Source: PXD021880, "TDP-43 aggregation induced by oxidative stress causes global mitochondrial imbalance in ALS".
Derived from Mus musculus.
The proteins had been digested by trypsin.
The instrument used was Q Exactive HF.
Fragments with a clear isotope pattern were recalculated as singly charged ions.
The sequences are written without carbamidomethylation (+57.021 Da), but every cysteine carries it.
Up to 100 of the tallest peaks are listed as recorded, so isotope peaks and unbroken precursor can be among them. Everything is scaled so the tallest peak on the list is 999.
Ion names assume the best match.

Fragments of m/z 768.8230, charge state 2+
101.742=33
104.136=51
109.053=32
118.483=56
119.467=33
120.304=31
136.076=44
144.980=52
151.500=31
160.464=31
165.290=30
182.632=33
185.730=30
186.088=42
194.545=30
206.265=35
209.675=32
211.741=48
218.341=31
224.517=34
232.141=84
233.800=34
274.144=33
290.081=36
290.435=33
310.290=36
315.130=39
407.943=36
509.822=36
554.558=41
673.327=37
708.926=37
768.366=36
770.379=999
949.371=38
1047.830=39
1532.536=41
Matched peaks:
mz,ion
136.076,Imm-Y
186.088,b2
232.141,y2
315.130,b3
673.327,y6
Sequences that fit:
1. GQECEYPPTQDGR: 90%
Modifications: only the fixed ones
Precursor mass error: +0.2 ppm
Intensity explained: 10%
Cleavages seen: 4 of 12
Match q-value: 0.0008
Protein: Methionine aminopeptidase 2 (Metap2, O08663)
Residues: 132-144
Taxon: Mus musculus
Residues whose order the peaks leave open: G1-Q2, C4-P7, P8-D11, G12-R13